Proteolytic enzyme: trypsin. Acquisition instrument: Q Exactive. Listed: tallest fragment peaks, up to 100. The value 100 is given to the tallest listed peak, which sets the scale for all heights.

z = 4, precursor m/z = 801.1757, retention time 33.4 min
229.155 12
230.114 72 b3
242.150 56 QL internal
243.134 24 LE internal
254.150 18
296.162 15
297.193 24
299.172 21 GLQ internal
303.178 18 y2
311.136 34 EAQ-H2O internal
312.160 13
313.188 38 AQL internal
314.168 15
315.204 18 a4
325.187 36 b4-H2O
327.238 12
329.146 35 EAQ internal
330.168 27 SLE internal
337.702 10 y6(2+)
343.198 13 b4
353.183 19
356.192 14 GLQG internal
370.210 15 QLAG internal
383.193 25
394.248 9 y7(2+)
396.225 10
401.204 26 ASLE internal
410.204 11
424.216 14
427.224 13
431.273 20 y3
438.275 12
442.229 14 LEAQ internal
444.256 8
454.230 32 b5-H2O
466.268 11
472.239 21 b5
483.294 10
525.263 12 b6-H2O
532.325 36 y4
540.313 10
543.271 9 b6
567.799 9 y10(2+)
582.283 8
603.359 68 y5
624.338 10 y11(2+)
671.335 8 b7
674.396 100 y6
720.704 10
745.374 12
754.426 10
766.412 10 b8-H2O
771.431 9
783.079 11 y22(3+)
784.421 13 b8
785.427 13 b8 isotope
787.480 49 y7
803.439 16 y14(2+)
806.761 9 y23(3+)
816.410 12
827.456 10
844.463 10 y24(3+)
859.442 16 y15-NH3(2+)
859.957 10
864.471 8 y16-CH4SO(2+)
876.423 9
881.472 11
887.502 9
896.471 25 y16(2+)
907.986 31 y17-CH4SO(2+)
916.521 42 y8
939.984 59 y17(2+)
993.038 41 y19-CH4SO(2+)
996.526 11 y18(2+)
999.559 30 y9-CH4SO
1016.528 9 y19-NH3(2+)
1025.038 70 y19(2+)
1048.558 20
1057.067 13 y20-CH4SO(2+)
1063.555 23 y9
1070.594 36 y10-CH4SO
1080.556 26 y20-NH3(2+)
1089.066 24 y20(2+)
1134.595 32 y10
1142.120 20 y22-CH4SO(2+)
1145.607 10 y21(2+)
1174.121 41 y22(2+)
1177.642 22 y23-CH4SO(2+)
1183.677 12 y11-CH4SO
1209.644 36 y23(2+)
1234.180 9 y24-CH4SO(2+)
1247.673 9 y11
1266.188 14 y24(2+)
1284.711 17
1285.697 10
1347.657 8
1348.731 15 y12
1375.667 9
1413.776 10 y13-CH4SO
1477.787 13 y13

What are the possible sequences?
AASLEAQLAGLQGISGEKETLAM[+15.9949]ELAATKQR
Reliability: very high, 99%
Could also be: n/a

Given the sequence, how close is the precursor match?
Calculation gives m/z 801.1750, hence an error of +0.8 ppm.

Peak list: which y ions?
y2, y3, y4, y5, y6, y7, y8, y9, y10, y11, y12, y13, y14, y16, y17, y18, y19, y20, y21, y22, y23 and y24.

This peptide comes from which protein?
Putative Outer membrane protein, OmpA/MotB family (NITMOv2_0198, A0A0K2G6R5), residues 210 to 240.